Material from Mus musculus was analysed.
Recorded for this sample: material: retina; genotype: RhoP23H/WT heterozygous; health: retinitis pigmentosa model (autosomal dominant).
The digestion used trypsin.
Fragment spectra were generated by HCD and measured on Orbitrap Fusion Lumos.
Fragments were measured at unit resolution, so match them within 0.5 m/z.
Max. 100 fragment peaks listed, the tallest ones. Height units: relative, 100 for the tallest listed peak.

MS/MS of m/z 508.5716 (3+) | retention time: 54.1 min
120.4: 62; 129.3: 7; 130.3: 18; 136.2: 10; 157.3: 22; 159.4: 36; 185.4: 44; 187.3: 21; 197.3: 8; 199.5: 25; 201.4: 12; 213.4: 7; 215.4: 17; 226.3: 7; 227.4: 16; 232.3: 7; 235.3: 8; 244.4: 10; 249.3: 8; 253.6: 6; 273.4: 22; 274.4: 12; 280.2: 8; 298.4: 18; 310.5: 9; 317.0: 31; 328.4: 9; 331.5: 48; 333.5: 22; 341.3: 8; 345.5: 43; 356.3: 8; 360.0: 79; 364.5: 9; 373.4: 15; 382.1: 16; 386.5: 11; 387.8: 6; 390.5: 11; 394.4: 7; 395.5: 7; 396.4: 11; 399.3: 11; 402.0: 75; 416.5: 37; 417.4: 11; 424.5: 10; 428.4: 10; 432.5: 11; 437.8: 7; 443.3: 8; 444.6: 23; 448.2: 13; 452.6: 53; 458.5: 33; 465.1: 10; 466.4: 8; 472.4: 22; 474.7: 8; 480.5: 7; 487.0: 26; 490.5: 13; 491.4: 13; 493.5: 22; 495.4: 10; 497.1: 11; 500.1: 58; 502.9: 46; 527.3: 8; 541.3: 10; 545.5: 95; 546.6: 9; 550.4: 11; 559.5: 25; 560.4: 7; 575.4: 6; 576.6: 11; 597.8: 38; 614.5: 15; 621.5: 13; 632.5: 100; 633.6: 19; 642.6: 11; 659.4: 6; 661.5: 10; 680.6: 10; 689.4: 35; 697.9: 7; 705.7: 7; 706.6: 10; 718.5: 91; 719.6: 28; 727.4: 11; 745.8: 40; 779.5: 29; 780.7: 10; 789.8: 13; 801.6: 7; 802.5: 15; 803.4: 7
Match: EQDLKMM(+15.99)EQDLK [50%]; else EQDLKM(+15.99)MEQDLK [5%]
The doubt is over which residue is modified.
Neutral mass: 1522.693 Da
Ion assignments under the best match: 129.3 y1-18; 317.0 y5^2; 373.4 b6^2 or b3; 390.5 y6^2; 437.8 b7-18^2; 502.9 parent-18^3; 575.4 b9^2; 576.6 y9^2; 614.5 b5 or y5-18; 632.5 y5; 633.6 y5 M+1; 689.4 b11^2; 697.9 y11^2; 779.5 y6